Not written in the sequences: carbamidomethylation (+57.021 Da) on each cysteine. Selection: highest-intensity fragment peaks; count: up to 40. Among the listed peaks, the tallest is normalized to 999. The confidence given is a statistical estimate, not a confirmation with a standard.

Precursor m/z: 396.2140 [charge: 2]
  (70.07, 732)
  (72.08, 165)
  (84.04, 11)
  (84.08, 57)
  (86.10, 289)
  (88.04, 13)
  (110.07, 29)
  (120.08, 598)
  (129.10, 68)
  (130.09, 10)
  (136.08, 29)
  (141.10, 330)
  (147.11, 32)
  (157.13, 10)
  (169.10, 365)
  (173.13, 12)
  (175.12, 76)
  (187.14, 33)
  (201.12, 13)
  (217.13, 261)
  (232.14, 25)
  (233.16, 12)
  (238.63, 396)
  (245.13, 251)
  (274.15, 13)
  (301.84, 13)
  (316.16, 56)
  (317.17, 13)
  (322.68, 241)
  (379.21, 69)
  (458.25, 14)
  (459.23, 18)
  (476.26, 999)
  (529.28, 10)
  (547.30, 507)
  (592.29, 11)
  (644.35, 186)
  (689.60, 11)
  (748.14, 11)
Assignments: imm(P) at 70.07; imm(F) at 120.08; int. PA-28 at 141.10; int. PA at 169.10; y1 at 175.12; a2 at 217.13; y2 at 232.14; y4^2 at 238.63; b2 at 245.13; y5^2 at 274.15; b3 at 316.16; y6^2 at 322.68; y3 at 379.21; y4-17 at 459.23; y4 at 476.26; y5 at 547.30; y6 at 644.35
Proposed peptide: FPAPFGR
Confidence: secure, 99%
PTMs: none; Molecular formula: C39H54N10O8; Mass error: +1.1 ppm; Share of listed intensity explained: 86%; Backbone bonds with an ion: 6 of 6; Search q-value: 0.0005; Source protein: ATP citrate synthase (acl2, A0A8S8ZNP2); Neutral mass: 790.413 Da; Termini: one end was not made by the enzyme; Residues whose order the peaks leave open: none

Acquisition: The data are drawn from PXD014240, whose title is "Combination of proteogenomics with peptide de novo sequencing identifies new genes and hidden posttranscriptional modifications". Sample: Sordaria macrospora. Experimental condition: strain: R19027 (wild type); genotype: wild type; genome: PRJNA391581; material: mycelium; time: 7 days; medium: BMM liquid medium; method: trypsin digestion, pH 8. Enzyme used for proteolysis: trypsin.